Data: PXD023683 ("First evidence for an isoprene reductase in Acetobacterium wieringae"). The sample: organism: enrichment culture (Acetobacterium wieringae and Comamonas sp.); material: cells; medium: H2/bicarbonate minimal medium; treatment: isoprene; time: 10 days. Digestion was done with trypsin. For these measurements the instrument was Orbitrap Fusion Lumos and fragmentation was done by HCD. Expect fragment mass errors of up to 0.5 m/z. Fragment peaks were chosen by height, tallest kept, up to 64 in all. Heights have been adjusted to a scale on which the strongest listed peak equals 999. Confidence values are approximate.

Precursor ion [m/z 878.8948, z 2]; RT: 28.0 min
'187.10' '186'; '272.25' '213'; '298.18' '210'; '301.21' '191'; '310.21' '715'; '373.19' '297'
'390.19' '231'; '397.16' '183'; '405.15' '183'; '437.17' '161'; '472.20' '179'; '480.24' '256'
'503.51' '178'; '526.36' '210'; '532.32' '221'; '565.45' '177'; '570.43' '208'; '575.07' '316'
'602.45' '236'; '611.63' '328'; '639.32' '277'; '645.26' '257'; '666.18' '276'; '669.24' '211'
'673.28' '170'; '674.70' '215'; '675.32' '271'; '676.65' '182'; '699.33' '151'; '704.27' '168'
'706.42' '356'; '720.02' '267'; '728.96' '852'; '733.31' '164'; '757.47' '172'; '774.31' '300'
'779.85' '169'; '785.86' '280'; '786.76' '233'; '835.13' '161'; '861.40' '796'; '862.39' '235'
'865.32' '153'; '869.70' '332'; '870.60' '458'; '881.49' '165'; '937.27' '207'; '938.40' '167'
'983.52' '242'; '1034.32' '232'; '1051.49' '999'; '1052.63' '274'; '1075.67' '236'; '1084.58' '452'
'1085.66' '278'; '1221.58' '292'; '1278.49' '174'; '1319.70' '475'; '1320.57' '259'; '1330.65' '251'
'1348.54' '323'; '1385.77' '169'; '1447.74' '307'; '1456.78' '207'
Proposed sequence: ADGEYHTYNPEAVYK (0.99)
Modifications: none | Calculated mass: 1755.7740 Da | Share of listed intensity explained: 46% | Bonds covered: 12 of 14 | Neutral mass: 1755.775 Da | Order not fixed by the main ion series: A1-D2, Y14-K15
Assigned peaks:
'187.10' '186' (b2); '272.25' '213' (n/a); '298.18' '210' (n/a); '301.21' '191' (n/a); '310.21' '715' (y2); '373.19' '297' (b4)
'390.19' '231' (n/a); '397.16' '183' (n/a); '405.15' '183' (n/a); '437.17' '161' (n/a); '472.20' '179' (n/a); '480.24' '256' (y4)
'503.51' '178' (n/a); '526.36' '210' (b9^2); '532.32' '221' (n/a); '565.45' '177' (n/a); '570.43' '208' (n/a); '575.07' '316' (b10^2)
'602.45' '236' (n/a); '611.63' '328' (y10^2); '639.32' '277' (b11^2); '645.26' '257' (a6); '666.18' '276' (n/a); '669.24' '211' (n/a)
'673.28' '170' (b6); '674.70' '215' (n/a); '675.32' '271' (n/a); '676.65' '182' (n/a); '699.33' '151' (n/a); '704.27' '168' (n/a)
'706.42' '356' (y6); '720.02' '267' (n/a); '728.96' '852' (n/a); '733.31' '164' (n/a); '757.47' '172' (y12^2); '774.31' '300' (b7)
'779.85' '169' (n/a); '785.86' '280' (y13^2); '786.76' '233' (n/a); '835.13' '161' (n/a); '861.40' '796' (n/a); '862.39' '235' (n/a)
'865.32' '153' (n/a); '869.70' '332' (prec-18^2); '870.60' '458' (n/a); '881.49' '165' (n/a); '937.27' '207' (b8); '938.40' '167' (n/a)
'983.52' '242' (y8); '1034.32' '232' (n/a); '1051.49' '999' (b9); '1052.63' '274' (b9 M+1); '1075.67' '236' (n/a); '1084.58' '452' (y9)
'1085.66' '278' (y9 M+1); '1221.58' '292' (y10); '1278.49' '174' (n/a); '1319.70' '475' (n/a); '1320.57' '259' (n/a); '1330.65' '251' (b12-18)
'1348.54' '323' (b12); '1385.77' '169' (n/a); '1447.74' '307' (b13); '1456.78' '207' (n/a)